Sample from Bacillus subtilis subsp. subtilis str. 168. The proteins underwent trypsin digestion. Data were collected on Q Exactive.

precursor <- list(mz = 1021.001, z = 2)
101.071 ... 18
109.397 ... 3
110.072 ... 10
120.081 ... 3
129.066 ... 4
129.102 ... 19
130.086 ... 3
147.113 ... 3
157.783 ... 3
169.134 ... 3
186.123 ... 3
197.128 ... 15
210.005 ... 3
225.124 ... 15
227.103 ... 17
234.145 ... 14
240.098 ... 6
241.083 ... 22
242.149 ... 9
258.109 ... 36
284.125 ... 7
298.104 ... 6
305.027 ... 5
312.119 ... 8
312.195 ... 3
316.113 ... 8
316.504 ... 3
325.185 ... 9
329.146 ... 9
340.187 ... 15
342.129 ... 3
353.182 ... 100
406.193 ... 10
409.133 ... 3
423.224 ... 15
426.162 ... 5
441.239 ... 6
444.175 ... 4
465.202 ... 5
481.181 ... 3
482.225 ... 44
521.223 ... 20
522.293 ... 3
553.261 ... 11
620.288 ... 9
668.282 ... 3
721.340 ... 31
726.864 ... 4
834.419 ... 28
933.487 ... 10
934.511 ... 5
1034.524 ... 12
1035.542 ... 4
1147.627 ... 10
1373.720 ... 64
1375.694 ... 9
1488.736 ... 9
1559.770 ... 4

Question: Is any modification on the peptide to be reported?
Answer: Yes, the peptide is modified: cyclisation to pyroglutamate on the N-terminus.

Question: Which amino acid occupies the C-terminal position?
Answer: Lysine, written K.

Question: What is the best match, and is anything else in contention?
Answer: (pyro)-QLQEADPELTVLTVDGDSK (99%)

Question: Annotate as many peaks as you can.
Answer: b3 (353.182); y13 (1373.720); b4 (482.225); int. QE (258.109); y7 (721.340); y8 (834.419); y5 (521.223); y1-H2O (129.102); immonium Q (101.071); int. PE (227.103); a2 (197.128); int. PEL (340.187); b2 (225.124); y2 (234.145); b5 (553.261); y9 (933.487); y4 (406.193); y11 (1147.627); y6 (620.288); int. QEA (329.146); y14 (1488.736); int. LQ (242.149); a3 (325.185); int. EAD (316.113); int. ADP (284.125); int. QE-H2O (240.098); int. EAD-H2O (298.104); b4-NH3 (465.202); y15 (1559.770); int. QEAD (444.175); b6 (668.282); int. DPE (342.129); y1-NH3 (130.086); y1 (147.113)

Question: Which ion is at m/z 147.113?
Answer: Identity of m/z 147.113: y1 - the last residue (K), charge 1+.

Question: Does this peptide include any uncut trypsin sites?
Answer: It has none.

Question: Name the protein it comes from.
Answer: Deoxyguanosine kinase (dgk, P37530), residues 168 to 186.

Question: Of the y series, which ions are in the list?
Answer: y1, y2, y4, y5, y6, y7, y8, y9, y11, y13, y14 and y15.